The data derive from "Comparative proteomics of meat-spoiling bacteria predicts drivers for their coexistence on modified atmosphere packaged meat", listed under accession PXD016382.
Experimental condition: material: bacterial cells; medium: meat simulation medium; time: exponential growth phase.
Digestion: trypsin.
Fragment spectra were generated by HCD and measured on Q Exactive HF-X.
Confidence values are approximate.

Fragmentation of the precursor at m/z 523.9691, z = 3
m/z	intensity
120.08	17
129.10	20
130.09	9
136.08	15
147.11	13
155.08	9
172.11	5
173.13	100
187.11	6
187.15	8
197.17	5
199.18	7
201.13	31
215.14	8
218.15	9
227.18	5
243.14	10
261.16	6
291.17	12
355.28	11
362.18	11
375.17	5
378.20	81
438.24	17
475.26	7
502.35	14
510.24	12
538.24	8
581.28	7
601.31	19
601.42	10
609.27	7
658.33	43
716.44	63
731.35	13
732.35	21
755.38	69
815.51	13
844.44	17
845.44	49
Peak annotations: 147.11 y_1, 218.15 y_2, 438.24 y_4, 601.31 y_5, 658.33 y_6, 755.38 y_7, 378.20 y_7++, 355.28 b_3, 502.35 b_4, 601.42 b_5, 716.44 b_6, 815.51 b_7, 129.10 y_1-H2O, 130.09 y_1-NH3, 201.13 y_2-NH3, 155.08 int. PG, 199.18 int. LI-CO, 227.18 int. LI, 261.16 int. IF, 362.18 int. FVD, 375.17 int. PGYG, 475.26 int. IFVD, 538.24 int. PGYGY, 609.27 int. PGYGYA, 120.08 imm. F, 136.08 imm. Y
Match: KLIFVDVPGYGYAK
Confidence: 0.99
Elemental formula: C77H116N16O19; Share of listed intensity explained: 65%; Bond coverage: 10 of 13; Protein match: Probable GTP-binding protein EngB (engB, A0A1D2KQB9); Organism: Brochothrix thermosphacta